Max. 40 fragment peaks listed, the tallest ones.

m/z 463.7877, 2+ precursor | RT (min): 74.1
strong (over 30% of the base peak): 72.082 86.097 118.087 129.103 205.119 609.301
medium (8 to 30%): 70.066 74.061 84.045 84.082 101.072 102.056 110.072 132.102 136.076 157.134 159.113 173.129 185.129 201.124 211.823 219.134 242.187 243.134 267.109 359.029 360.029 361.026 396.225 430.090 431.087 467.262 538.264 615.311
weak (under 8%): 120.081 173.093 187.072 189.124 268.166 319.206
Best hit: KLPGLQATV 98%
Modified residues: none
Elemental formula: C42H75N11O12
Calculated monoisotopic mass: 925.5597 Da
Precursor error: +1.3 ppm
Cleavages seen: 4 of 8
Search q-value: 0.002
Measured neutral mass: 925.561 Da
Order not fixed by the main ion series: K1-L2, P3-Q6
Labelled peaks:
immonium P 70.07
immonium V 72.08
immonium T 74.06
immonium Q-NH3 84.05
immonium K-NH3 84.08
immonium L/I 86.10
immonium Q 101.07
y1 118.09
y2-H2O 201.12
y2 219.13
b2 242.19
int LPG 268.17
b6++ 319.21
int PGLQ 396.23
int PGLQA 467.26

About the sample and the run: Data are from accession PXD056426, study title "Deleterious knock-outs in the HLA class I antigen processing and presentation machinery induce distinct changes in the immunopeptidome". The sample was sourced from Homo sapiens. Sample conditions: strain: HAP1; material: cultured cells; extract: HLA class I immunopeptides (W6/32 immunoprecipitation). The peptides were analyzed without enzymatic digestion. Data were collected with HCD fragmentation on Q Exactive HF.